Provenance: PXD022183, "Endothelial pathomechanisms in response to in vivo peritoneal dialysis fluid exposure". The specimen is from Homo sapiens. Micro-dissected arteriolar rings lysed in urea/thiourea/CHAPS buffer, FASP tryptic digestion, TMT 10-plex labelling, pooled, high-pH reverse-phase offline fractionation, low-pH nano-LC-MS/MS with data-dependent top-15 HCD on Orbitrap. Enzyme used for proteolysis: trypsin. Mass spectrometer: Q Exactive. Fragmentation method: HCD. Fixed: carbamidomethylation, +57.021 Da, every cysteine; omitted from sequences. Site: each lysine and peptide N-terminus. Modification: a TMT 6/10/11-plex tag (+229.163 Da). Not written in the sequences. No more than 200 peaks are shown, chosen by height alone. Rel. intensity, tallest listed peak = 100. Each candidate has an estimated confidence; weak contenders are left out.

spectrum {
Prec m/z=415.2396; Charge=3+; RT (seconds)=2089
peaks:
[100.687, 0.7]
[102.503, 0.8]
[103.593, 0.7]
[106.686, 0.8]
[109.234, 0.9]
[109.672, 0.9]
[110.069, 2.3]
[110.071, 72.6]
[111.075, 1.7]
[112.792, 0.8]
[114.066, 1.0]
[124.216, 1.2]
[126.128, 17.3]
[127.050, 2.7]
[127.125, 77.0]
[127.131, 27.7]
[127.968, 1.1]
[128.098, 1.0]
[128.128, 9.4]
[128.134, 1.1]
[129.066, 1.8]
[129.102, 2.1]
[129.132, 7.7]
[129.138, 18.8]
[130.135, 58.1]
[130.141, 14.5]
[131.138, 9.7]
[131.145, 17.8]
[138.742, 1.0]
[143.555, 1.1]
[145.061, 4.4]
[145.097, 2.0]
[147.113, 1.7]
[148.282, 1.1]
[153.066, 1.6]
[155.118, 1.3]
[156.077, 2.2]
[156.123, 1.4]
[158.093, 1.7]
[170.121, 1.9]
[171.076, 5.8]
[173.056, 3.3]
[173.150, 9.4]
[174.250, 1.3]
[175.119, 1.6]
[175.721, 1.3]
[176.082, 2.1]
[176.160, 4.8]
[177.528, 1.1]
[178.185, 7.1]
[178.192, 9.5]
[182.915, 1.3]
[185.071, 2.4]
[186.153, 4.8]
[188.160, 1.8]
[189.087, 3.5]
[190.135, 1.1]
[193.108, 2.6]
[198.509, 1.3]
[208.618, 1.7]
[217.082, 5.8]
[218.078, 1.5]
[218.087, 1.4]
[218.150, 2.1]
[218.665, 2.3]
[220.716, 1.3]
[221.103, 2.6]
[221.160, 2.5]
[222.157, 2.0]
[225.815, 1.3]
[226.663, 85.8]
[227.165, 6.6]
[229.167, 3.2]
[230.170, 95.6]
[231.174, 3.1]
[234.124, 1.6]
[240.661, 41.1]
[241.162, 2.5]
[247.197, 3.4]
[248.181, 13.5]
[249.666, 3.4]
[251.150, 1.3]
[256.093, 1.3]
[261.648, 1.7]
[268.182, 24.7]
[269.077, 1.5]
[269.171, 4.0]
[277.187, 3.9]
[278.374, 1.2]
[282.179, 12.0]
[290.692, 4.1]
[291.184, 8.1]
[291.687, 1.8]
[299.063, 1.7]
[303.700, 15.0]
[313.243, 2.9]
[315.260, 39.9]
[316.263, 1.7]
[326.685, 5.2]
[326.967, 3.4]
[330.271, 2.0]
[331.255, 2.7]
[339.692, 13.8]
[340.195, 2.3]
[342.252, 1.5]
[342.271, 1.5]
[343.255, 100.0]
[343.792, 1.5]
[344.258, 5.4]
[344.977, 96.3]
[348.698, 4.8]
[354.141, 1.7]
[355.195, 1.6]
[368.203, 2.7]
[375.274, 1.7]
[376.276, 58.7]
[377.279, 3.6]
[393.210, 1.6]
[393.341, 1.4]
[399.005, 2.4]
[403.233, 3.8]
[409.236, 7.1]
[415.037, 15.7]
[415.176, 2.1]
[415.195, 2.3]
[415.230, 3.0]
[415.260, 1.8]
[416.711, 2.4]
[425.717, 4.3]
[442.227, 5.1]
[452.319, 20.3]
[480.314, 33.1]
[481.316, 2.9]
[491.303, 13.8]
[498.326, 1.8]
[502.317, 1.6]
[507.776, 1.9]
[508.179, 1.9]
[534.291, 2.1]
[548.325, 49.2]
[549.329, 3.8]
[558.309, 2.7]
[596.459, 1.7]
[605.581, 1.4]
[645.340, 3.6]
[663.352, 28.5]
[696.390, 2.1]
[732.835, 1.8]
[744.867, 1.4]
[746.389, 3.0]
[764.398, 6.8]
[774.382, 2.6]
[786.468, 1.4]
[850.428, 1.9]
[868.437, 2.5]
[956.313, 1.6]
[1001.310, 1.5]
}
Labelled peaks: y1 +K 376.276; y2 +D 491.303; y3 +G 548.325; y4 +D 663.352; y5 +T 764.398; b1 +L 343.255; b2 +H 480.314; b2^2 240.661; b3^2 +T 291.184; b4 +D 696.390; b4^2 348.698; b6 +GD 868.437; y4-18 645.340; y5-18 746.389; y6-18^2 442.227; b3-18^2 282.179; b4-18^2 339.692; b5-18^2 368.203; b6-18 850.428; b6-18^2 425.717; a1 315.260; a2 452.319; prec-18^3 409.236; DG-28 internal 145.061; DG internal 173.056; TD-28 internal 189.087; TD internal 217.082; HTD internal 354.141; imm. H 110.071; tag ion 230.170; reporter ion 126.128; reporter ion 127.125; reporter ion 127.131; reporter ion 128.128; reporter ion 128.134; reporter ion 129.132; reporter ion 129.138; reporter ion 130.135; reporter ion 130.141; reporter ion 131.138; reporter ion 131.145; imm. H iso1 111.075; TD internal iso1 218.087; tag ion iso1 231.174; b2^2 iso1 241.162; b3^2 iso1 291.687; a1 iso1 316.263; b4-18^2 iso1 340.195; b1 iso1 344.258; y1 iso1 377.279; b2 iso1 481.316; y3 iso1 549.329
Plausible peptides:
  LHTDGDK, probability 0.99
Chemical formula: C48[13C]8H92N12[15N]2O17
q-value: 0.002
Protein match: Complement component 1 Q subcomponent-binding protein, mitochondrial (C1QBP, Q07021)
Protein positions: 74-80
Termini: one end was not made by the enzyme